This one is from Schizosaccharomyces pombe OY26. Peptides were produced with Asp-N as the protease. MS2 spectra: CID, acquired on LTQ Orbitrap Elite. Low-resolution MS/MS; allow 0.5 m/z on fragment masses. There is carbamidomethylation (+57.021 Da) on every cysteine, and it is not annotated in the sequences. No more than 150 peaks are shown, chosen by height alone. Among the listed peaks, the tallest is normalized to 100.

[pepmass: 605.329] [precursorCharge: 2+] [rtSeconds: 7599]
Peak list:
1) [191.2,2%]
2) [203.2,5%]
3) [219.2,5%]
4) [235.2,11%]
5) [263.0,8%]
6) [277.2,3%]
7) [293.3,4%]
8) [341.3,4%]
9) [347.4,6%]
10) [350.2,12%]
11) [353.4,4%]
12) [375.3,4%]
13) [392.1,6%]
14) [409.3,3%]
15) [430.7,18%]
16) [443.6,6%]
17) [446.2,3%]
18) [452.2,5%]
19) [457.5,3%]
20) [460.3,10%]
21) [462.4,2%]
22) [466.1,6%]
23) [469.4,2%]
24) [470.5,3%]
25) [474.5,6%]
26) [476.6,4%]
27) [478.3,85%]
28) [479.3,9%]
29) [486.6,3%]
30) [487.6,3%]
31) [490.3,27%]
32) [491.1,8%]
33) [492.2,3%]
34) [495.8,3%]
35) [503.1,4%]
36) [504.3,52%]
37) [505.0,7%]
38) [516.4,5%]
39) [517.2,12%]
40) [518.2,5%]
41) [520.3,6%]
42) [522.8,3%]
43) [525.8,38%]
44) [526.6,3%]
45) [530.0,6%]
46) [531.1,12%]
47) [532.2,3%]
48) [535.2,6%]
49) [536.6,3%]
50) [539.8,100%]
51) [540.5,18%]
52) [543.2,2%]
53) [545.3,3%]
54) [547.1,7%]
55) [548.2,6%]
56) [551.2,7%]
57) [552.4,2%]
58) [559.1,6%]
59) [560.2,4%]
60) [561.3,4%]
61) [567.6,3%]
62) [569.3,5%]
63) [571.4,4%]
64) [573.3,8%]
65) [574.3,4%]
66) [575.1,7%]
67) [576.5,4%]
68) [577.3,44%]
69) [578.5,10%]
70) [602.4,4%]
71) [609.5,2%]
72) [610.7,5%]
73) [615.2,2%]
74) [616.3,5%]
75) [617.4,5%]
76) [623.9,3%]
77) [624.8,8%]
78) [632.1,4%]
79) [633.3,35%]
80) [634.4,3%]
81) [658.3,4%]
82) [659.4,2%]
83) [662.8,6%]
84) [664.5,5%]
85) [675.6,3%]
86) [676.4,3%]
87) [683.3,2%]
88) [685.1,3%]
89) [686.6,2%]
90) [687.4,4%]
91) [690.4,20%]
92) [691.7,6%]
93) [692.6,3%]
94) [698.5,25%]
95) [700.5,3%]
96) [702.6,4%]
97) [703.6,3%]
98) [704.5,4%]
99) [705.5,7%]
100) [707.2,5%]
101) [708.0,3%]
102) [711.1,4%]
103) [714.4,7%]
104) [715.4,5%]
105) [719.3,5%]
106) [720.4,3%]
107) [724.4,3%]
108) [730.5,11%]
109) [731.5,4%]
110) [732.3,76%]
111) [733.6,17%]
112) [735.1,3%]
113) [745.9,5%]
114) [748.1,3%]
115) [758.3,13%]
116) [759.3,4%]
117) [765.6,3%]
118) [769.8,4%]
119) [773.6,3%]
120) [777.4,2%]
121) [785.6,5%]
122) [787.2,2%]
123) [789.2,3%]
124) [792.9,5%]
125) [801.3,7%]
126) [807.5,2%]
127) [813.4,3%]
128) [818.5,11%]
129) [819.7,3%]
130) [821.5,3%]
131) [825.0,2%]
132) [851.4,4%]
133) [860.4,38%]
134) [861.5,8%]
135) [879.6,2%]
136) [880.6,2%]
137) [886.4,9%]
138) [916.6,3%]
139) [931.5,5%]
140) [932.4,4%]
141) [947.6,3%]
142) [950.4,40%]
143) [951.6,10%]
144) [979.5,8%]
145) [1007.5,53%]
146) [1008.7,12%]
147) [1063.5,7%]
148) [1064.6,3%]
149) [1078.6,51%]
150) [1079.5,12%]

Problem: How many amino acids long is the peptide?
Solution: Its length is 10 residues.

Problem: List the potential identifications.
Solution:
1. DFEQLVKFAL (99%)

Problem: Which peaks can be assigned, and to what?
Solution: 203.2 y2 | 350.2 y3 | 478.3 y4 | 577.3 y5 | 690.4 y6 | 818.5 y7 | 947.6 y8 | 263.0 b2 | 392.1 b3 | 633.3 b5 | 732.3 b6 | 860.4 b7 | 430.7 b7++ | 1007.5 b8 | 504.3 b8++ | 1078.6 b9 | 539.8 b9++ | 460.3 y4-H2O | 503.1 b4-NH3 | 615.2 b5-H2O | 616.3 b5-NH3 | 235.2 a2 | 979.5 a8 | 479.3 y4 13C | 578.5 y5 13C | 634.4 b5 13C | 819.7 y7 13C | 861.5 b7 13C | 1008.7 b8 13C | 1079.5 b9 13C

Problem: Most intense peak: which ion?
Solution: m/z 539.8 corresponds to b9++, i.e. the first 9 residues (DFEQLVKFA), charge 2+.